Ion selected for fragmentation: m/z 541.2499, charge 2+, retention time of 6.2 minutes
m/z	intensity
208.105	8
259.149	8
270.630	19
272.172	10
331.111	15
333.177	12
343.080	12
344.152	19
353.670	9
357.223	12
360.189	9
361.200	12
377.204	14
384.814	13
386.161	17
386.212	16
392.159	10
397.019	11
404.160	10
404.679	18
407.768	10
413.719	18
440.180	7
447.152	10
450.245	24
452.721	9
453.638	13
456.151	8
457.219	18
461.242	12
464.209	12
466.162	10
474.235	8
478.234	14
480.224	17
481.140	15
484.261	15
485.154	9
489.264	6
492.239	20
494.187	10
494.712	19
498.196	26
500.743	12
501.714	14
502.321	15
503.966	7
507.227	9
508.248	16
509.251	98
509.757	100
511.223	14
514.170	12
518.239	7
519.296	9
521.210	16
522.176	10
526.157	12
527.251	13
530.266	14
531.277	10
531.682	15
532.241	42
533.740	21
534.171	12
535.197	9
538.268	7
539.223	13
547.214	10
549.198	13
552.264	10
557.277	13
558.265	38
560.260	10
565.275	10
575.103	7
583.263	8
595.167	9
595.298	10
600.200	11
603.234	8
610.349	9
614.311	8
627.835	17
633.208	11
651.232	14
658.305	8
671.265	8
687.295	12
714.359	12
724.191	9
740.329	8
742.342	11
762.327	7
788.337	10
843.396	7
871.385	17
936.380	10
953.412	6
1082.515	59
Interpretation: RGENTM[Oxidation]TEK
Probability: 90%
Other candidates: -
Formula: C41H72N14O18S
Theoretical neutral mass: 1080.4870 Da
Intensity explained: 28%
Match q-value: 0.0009
From protein: Small ribosomal subunit protein uS7 (rpsG, B8H415)
Species: Caulobacter vibrioides
Precursor neutral mass: 1080.485 Da
Residues the ladder does not order: R1-N4, T7-K9
Ions assigned: y3 = 377.20, b4 = 457.22, b5 = 558.27, b4-NH3 = 440.18, b5-H2O^2 = 270.63, b6-H2O = 687.30, b6-H2O^2 = 344.15, b7-H2O = 788.34, b8-CH4SO = 871.39, a5 = 530.27, precursor-CH4SO^2 = 509.25, precursor-H2O^2 = 532.24, precursor-CH4SO^2 M+1 = 509.76

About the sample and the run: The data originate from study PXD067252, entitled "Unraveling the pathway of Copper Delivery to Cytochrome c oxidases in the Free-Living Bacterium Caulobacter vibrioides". Source species: Caulobacter vibrioides NA1000. Sample conditions: strain: NA1000; material: whole cells. Digested with trypsin. MS used: timsTOF Pro.